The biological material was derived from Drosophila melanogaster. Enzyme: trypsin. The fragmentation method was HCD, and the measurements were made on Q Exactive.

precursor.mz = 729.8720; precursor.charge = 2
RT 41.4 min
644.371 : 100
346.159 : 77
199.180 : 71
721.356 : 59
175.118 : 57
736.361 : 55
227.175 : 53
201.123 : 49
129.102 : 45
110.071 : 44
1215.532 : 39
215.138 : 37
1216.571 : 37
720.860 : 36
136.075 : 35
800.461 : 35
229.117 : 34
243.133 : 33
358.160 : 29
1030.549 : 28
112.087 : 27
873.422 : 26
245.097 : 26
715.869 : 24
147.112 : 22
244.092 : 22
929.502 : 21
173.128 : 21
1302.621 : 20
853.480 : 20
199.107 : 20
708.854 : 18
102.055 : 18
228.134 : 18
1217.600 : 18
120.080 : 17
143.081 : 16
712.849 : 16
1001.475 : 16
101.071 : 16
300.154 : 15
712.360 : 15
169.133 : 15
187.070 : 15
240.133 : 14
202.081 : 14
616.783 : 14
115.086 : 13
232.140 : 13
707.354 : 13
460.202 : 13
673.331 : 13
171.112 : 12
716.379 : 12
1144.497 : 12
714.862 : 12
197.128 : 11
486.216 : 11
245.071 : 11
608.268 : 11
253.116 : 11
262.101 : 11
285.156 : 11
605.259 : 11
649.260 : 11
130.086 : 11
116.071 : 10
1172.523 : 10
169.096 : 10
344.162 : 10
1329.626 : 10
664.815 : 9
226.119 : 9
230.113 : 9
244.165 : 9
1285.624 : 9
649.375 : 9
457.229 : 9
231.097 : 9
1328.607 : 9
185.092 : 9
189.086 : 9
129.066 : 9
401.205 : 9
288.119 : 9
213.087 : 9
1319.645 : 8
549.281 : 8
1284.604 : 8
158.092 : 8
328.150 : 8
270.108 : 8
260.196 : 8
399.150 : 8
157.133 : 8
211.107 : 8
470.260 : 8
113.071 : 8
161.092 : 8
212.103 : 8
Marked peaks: y1 = 175.118, y6 = 644.371, y8 = 800.461, y9 = 929.502, y10 = 1030.549, y13(2+) = 673.331, b2 = 243.133, b3 = 300.154, y1-NH3 = 158.092, y13-NH3(2+) = 664.815, a2 = 215.138, precursor-H2O(2+) = 720.860, precursor-NH3(2+) = 721.356, internal-GET-H2O = 270.108, internal-GET = 288.119, internal-PSTAI = 470.260, E immonium = 102.055, R-NH3 immonium = 112.087
Assignment: LEGETEGVPSTAIR
Probability correct: 99%
Modifications: none
Molecular formula: C61H103N17O24
Theoretical neutral mass: 1457.7362 Da
Mass error: -4.6 ppm
Explained intensity: 26%
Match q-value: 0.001
Source protein: Cyclin-dependent kinase 2 (Cdk2, P23573)
Residues: 41-54
Organism: Drosophila melanogaster
Observed mass: 1457.729 Da
Order taken from the database: G7-V8, P9-I13